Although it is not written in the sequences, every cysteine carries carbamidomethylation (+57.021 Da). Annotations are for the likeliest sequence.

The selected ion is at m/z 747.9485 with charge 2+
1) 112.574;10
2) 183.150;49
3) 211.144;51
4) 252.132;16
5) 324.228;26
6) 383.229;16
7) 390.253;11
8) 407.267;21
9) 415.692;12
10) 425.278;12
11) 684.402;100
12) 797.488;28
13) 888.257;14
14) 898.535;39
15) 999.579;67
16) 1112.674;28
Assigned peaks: 684.402 (y5), 797.488 (y6), 898.535 (y7), 999.579 (y8), 1112.674 (y9), 383.229 (b4), 252.132 (b3-H2O), 183.150 (int PL-CO), 211.144 (int PL), 324.228 (int PLL), 425.278 (int TPLL)
First choice: ATPLLTTLPEK(prop)VR
Estimated probability: 0.40
Measured neutral mass: 1493.882 Da

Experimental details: The sample was obtained from Mus musculus. Sample conditions: strain: 3T3-L1; material: differentiating adipocyte cells; extract: acetyl-lysine peptide immunoaffinity enrichment. Digestion protease: trypsin. Mass spectrometer: Q Exactive HF.